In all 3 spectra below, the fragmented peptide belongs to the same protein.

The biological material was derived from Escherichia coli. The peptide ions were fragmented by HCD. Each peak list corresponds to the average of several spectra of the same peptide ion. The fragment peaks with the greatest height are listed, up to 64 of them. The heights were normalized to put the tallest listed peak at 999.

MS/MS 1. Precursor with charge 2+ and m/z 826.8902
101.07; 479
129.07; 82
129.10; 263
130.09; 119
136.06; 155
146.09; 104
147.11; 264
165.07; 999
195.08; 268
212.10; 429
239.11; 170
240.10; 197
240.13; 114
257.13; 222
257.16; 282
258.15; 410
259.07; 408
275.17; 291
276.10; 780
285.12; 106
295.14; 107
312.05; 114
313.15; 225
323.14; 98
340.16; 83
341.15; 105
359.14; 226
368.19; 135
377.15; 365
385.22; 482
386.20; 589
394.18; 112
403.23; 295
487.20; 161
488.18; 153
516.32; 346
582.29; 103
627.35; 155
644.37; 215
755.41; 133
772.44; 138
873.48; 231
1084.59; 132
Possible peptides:
1. M[Oxidation]QTQM[Oxidation]QTQQIQQK | 99%
Interpreted peaks: 101.07 -> immonium Q; 129.10 -> y1-H2O; 130.09 -> y1-NH3; 147.11 -> y1; 212.10 -> b2-CH4SO; 257.13 -> QQ internal; 257.16 -> y2-H2O; 258.15 -> y2-NH3; 259.07 -> b2-NH3; 275.17 -> y2; 276.10 -> b2; 313.15 -> b3-CH4SO; 359.14 -> b3-H2O; 377.15 -> b3; 385.22 -> y3-H2O; 386.20 -> y3-NH3; 403.23 -> y3; 487.20 -> b4-H2O; 488.18 -> b4-NH3; 516.32 -> y4; 627.35 -> y5-NH3; 644.37 -> y5; 755.41 -> y6-NH3; 772.44 -> y6; 873.48 -> y7; 1084.59 -> y9-CH4SO

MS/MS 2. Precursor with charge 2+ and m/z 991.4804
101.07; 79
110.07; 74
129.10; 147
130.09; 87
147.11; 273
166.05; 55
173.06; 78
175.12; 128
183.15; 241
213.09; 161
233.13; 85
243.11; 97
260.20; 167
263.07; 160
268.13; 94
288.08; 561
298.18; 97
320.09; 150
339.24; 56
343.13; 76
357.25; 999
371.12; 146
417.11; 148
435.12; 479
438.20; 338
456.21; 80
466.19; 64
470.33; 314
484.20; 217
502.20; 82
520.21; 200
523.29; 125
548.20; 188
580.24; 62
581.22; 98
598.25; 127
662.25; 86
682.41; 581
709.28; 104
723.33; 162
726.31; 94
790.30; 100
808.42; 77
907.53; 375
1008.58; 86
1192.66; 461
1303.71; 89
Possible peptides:
1. N[Deamidated]GDM[Oxidation]LNQPSTPQPDIPLK | 99%
Interpreted peaks: 101.07 -> immonium Q; 129.10 -> y1-H2O; 130.09 -> y1-NH3; 147.11 -> y1; 173.06 -> b2; 213.09 -> PD internal; 243.11 -> NQ internal; 260.20 -> y2; 263.07 -> DM[Oxidation] internal; 288.08 -> b3; 320.09 -> GDM[Oxidation] internal; 339.24 -> y3-H2O; 357.25 -> y3; 371.12 -> b4-CH4SO; 417.11 -> b4-H2O; 435.12 -> b4; 438.20 -> PQPD internal; 470.33 -> y4; 484.20 -> b5-CH4SO; 520.21 -> a5; 548.20 -> b5; 598.25 -> b6-CH4SO; 662.25 -> b6; 682.41 -> y6; 726.31 -> b7-CH4SO; 790.30 -> b7; 907.53 -> y8; 1008.58 -> y9; 1192.66 -> y11

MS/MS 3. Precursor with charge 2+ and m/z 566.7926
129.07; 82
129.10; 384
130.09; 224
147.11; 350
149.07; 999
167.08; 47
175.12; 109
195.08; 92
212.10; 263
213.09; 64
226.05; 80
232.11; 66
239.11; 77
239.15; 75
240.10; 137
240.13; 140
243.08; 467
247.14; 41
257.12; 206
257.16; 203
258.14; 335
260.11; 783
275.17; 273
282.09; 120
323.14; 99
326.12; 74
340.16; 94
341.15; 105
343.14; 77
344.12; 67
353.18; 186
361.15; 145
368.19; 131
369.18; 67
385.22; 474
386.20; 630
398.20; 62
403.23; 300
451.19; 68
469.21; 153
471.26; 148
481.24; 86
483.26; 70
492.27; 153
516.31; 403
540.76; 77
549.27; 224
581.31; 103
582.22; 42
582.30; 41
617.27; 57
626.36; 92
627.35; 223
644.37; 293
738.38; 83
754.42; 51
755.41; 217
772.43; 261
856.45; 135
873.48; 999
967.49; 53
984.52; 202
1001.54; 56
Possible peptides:
1. MQTQQIQQK | 99%
Interpreted peaks: 129.10 -> y1-H2O; 130.09 -> y1-NH3; 147.11 -> y1; 232.11 -> a2; 243.08 -> b2-NH3; 257.12 -> QQ internal; 257.16 -> y2-H2O; 258.14 -> y2-NH3; 260.11 -> b2; 275.17 -> y2; 343.14 -> b3-H2O; 344.12 -> b3-NH3; 361.15 -> b3; 385.22 -> y3-H2O; 386.20 -> y3-NH3; 403.23 -> y3; 471.26 -> TQQI internal; 492.27 -> y8-H2O 2+; 516.31 -> y4; 617.27 -> b5; 627.35 -> y5-NH3; 644.37 -> y5; 755.41 -> y6-NH3; 772.43 -> y6; 856.45 -> y7-NH3; 873.48 -> y7; 984.52 -> y8-NH3; 1001.54 -> y8

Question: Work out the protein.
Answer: Uncharacterized protein YhhA (yhhA, P0ADX7).

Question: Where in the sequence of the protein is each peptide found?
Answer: MQTQMQTQQIQQK (39-51), MQTQQIQQK (43-51), NGDMLNQPSTPQPDIPLK (125-142).

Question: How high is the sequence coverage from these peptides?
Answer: 31 of 146 amino acid residues (21%).